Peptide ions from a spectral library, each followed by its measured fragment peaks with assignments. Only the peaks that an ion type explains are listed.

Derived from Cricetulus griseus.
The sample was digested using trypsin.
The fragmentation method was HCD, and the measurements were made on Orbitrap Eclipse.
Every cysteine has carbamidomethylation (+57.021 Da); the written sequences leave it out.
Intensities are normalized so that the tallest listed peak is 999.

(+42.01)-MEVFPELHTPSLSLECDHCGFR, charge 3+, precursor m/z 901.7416
174.058 291 b1
175.119 145 y1
201.123 83 SL internal
227.103 89 PE internal
303.101 999 b2
374.174 233 a3
402.170 793 b3
477.246 80 PELH internal
549.238 119 b4
578.294 131 PELHT internal
676.298 203 y5
768.018 55 y19+++
789.346 112 y13++
789.847 138 y13++ isotope
839.869 99 y14++
840.371 121 y14++ isotope
908.399 88 y15++
951.357 126 y7
964.942 60 y16++
965.443 135 y16++ isotope
1068.983 118 y18-H2O++
1069.484 287 y18-NH3++
1077.988 450 y18++
1080.397 125 y8
1143.019 110 y19-NH3++
1151.524 164 y19++
1280.512 75 y10
1577.681 305 y13
1578.684 406 y13 isotope
1678.730 59 y14
1679.735 98 y14 isotope
Conf.: 99%

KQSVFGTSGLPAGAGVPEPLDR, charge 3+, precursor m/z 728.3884
169.097 36 PA internal
171.077 18 TS-H2O internal
175.119 81 y1
189.087 76 TS internal
199.108 27 PE-CO internal
226.119 73 PAG internal
227.103 37 PE internal
297.157 51 PAGA internal
354.178 65 PAGAG internal
363.694 123 y6++
425.252 60 b4-H2O
453.247 67 PAGAGV internal
500.284 180 y4
589.814 100 y12++
615.829 29 b13++
629.329 22 y5
651.348 21 b14++
665.861 19 y14-H2O++
670.853 32 b15-H2O++
679.858 38 b15++
726.380 999 y6
817.430 22 b8-H2O
825.448 40 y7
833.438 37 b18-H2O++
882.470 175 y8
892.454 74 b9
953.503 45 y9
977.544 31 a10
987.528 41 b10-H2O
1005.538 292 b10
1010.529 120 y10
1081.566 50 y11
1173.625 22 b12
1178.618 111 y12
1358.707 62 b15
1457.777 41 b16
Conf.: 99%

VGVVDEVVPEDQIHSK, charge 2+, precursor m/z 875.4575
157.097 25 b2
229.118 23 EV internal
234.145 25 y2
245.077 25 DE internal
256.166 200 b3
327.239 65 a4
344.146 100 VDE internal
355.234 66 b4
371.202 102 y3
443.214 118 VVDE internal
452.251 49 b5-H2O
470.261 59 b5
484.286 37 y4
571.309 49 a6
581.293 74 b6-H2O
583.273 27 PEDQI internal
599.304 227 b6
612.346 55 y5
670.377 55 a7
680.360 33 b7-H2O
698.371 227 b7
720.331 57 PEDQIH internal
727.373 34 y6
797.437 59 b8
856.417 22 y7
866.456 31 prec-H2O++
935.458 64 y8-H2O
953.469 999 y8
1034.521 35 y9-H2O
1052.537 378 y9
1151.604 153 y10
1262.631 28 y11-H2O
1280.645 78 y11
1395.672 190 y12
1494.739 44 y13
Conf.: 99%

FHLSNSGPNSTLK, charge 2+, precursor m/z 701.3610
129.102 84 y1-H2O
130.086 37 y1-NH3
147.113 77 y1
223.156 34 HL-CO internal
251.150 60 HL internal
257.140 156 a2
260.197 47 y2
285.135 999 b2
380.209 22 b3-H2O
398.219 381 b3
448.278 31 y4
467.242 22 b4-H2O
477.727 20 b9++
485.251 27 b4
581.285 17 b5-H2O
599.294 22 b5
618.820 42 y12-H2O++
627.826 279 y12++
659.373 44 y6
669.299 18 b6-NH3
686.326 25 b6
692.355 94 prec-H2O++
692.852 97 prec-NH3++
716.394 105 y7
743.349 30 b7
803.426 93 y8
917.469 123 y9
954.448 21 b9
986.489 36 y10-H2O
987.477 37 y10-NH3
1004.501 519 y10
1099.574 47 y11-H2O
1100.565 49 y11-NH3
1117.584 665 y11
1124.510 27 b11-H2O
1237.597 17 b12-H2O
1255.605 23 b12
Conf.: 99%

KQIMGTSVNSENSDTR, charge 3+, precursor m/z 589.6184
175.119 913 y1
276.167 944 y2
478.228 294 y4
583.613 383 prec-H2O+++
583.947 473 prec-NH3+++
592.269 999 y5
721.311 334 y6
728.375 549 b7-H2O
746.387 586 b7
808.345 744 y7
845.456 330 b8
905.364 354 y8-NH3
922.387 890 y8
Conf.: 99%